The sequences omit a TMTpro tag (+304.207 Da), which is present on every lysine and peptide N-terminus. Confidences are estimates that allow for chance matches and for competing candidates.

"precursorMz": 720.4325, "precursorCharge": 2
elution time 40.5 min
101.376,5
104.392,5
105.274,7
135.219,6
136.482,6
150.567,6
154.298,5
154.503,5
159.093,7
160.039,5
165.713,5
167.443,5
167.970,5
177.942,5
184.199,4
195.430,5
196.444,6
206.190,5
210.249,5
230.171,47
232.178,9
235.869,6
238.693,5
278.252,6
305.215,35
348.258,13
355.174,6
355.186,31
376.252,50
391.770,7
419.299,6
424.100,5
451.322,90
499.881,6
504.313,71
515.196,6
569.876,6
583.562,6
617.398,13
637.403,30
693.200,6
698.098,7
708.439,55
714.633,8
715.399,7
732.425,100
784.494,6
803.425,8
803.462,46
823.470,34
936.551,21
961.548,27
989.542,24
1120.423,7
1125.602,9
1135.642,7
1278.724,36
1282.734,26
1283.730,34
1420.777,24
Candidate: AQIDAWK
Probability: 99%
Mods: only the fixed ones | Calculated monoisotopic mass: 1438.8429 Da | Precursor mass error: +5.2 ppm | Backbone bonds with an ion: 6 of 6 | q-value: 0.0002 | Organism: Mus musculus | Neutral mass: 1438.850 Da
What each peak is:
101.376,5 [none]
104.392,5 [none]
105.274,7 [none]
135.219,6 [none]
136.482,6 [none]
150.567,6 [none]
154.298,5 [none]
154.503,5 [none]
159.093,7 [Imm-W]
160.039,5 [none]
165.713,5 [none]
167.443,5 [none]
167.970,5 [none]
177.942,5 [none]
184.199,4 [none]
195.430,5 [none]
196.444,6 [none]
206.190,5 [none]
210.249,5 [none]
230.171,47 [none]
232.178,9 [none]
235.869,6 [none]
238.693,5 [none]
278.252,6 [none]
305.215,35 [cleaved tag]
348.258,13 [a1]
355.174,6 [none]
355.186,31 [none]
376.252,50 [b1]
391.770,7 [none]
419.299,6 [none]
424.100,5 [none]
451.322,90 [y1]
499.881,6 [none]
504.313,71 [b2]
515.196,6 [none]
569.876,6 [none]
583.562,6 [none]
617.398,13 [b3]
637.403,30 [y2]
693.200,6 [none]
698.098,7 [none]
708.439,55 [y3]
714.633,8 [none]
715.399,7 [b4-NH3]
732.425,100 [b4]
784.494,6 [none]
803.425,8 [none]
803.462,46 [b5]
823.470,34 [y4]
936.551,21 [y5]
961.548,27 [a6]
989.542,24 [b6]
1120.423,7 [none]
1125.602,9 [none]
1135.642,7 [none]
1278.724,36 [none]
1282.734,26 [none]
1283.730,34 [none]
1420.777,24 [none]

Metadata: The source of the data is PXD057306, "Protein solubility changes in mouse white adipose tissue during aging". organism=Mus musculus. The study examines how protein solubility (the insoluble proteome) changes in mouse white adipose tissue with aging. Soluble and insoluble tissue fractions were labeled with 18-plex TMT, pooled into one mix, and analyzed as a series of basic pH reverse phase fractions. Recorded for this sample: run type: fraction series; material: white adipose tissue; fraction: basic pH reverse phase fraction 34. Digestion enzyme: trypsin. Fragment spectra were generated by HCD and measured on Q Exactive HF.